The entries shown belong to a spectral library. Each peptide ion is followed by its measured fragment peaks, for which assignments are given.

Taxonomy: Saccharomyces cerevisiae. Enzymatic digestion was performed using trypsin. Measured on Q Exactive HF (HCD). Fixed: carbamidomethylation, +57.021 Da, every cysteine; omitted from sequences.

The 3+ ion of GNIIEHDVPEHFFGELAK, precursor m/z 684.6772
{110.072, 4550} immonium H;
{120.081, 2220} immonium F;
{129.103, 4438} y1-18;
{130.087, 1849} y1-17;
{136.076, 4489};
{147.113, 2885} y1;
{172.072, 3188} b2;
{173.128, 1647};
{187.145, 1305};
{199.181, 3540};
{200.140, 2873} y2-18;
{215.139, 1616};
{218.151, 1355} y2;
{227.175, 3896};
{228.135, 1857};
{249.161, 1334};
{263.139, 2258};
{285.157, 2546} b3;
{382.136, 1318} int EHD;
{386.240, 1479};
{474.253, 1442};
{474.752, 1643} y8(2+);
{522.779, 6020};
{571.303, 9999};
{664.367, 2093} y6;
{763.378, 1495} y13(2+);
{779.367, 1703} b7;
{796.435, 1460};
{797.445, 3322};
{798.443, 4870};
{811.437, 2411} y7;
{861.400, 1645} b15(2+);
{878.436, 1639} b8;
{947.494, 2754};
{1028.526, 1786};
{1044.557, 1831};
{1092.517, 1416};
{1104.531, 1371} b10;
{1141.607, 3435};
{1174.589, 3005} y10
Confidence in the match: very high

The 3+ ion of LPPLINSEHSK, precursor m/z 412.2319
{110.072, 1741} immonium H;
{120.081, 2092};
{129.102, 4321} y1-18;
{132.102, 4392};
{136.076, 1772};
{147.113, 1374} y1;
{155.082, 3252};
{167.093, 3552};
{173.092, 9999};
{173.128, 1366};
{175.119, 1052};
{177.102, 2795} y3-18(2+);
{183.149, 5551} a2;
{201.087, 4170};
{201.124, 1097};
{202.083, 1045};
{211.144, 3535} b2;
{219.134, 4460};
{221.128, 1566};
{235.119, 7607};
{306.156, 3361};
{336.167, 1269};
{377.231, 1036};
{405.225, 3401};
{409.231, 1693};
{435.200, 1020};
{474.246, 1540};
{487.288, 2610};
{492.258, 2337};
{506.235, 3015};
{512.773, 1517} y9(2+);
{605.310, 1910};
{619.368, 3244};
{623.351, 5805};
{629.377, 4936};
{674.328, 1223};
{692.339, 1326};
{701.318, 1565} y6;
{814.404, 2863} y7;
{927.486, 1252} y8
Confidence in the match: very high

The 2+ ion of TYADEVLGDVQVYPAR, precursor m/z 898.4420
{120.081, 552};
{129.103, 668};
{136.076, 618} immonium Y;
{173.129, 726};
{185.093, 684};
{201.124, 658};
{237.123, 2082} a2;
{265.119, 1274} b2;
{280.165, 905};
{298.175, 1008};
{343.209, 1893} y3;
{367.198, 2394};
{385.209, 1210} int VLGD;
{451.183, 558} b4;
{452.290, 561};
{470.300, 601};
{480.283, 1528};
{506.273, 1634} y4;
{562.214, 726} b5-18;
{580.223, 524} b5;
{605.344, 609} y5;
{649.842, 553};
{661.279, 556} b6-18;
{730.385, 1028};
{733.400, 935} y6;
{832.469, 2088} y7;
{902.428, 1272};
{927.455, 651};
{947.495, 805} y8;
{1004.517, 5795} y9;
{1015.518, 529};
{1102.551, 1468};
{1117.603, 5302} y10;
{1216.669, 1538} y11;
{1298.672, 9999};
{1345.711, 633} y12;
{1411.767, 529};
{1460.734, 1037} y13;
{1498.793, 820};
{1531.780, 1078} y14
Confidence in the match: high

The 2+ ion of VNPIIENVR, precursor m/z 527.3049
{110.072, 666};
{120.081, 511};
{129.103, 691};
{130.050, 316};
{130.086, 305};
{136.076, 1045};
{147.076, 627};
{147.113, 421};
{169.097, 1096};
{175.119, 713} y1;
{183.149, 4665} int PI-28;
{186.124, 526} a2;
{187.144, 427};
{189.087, 1037};
{197.093, 1155} b2-17;
{197.128, 388};
{211.144, 2125} int PI;
{212.103, 687} int NP;
{212.271, 319};
{214.119, 2314} b2;
{217.082, 2021};
{308.161, 725};
{311.172, 319} b3;
{325.188, 1470} int NPI;
{364.163, 588};
{388.231, 1001} y3;
{420.751, 3322} y7(2+);
{460.746, 414};
{463.232, 711};
{517.274, 2412} y4;
{576.317, 369};
{577.318, 578};
{614.613, 316};
{630.357, 9896} y5;
{722.386, 370};
{723.388, 747};
{743.443, 3300} y6;
{823.470, 361} y7-17;
{840.495, 9999} y7;
{965.503, 611}
Confidence in the match: very high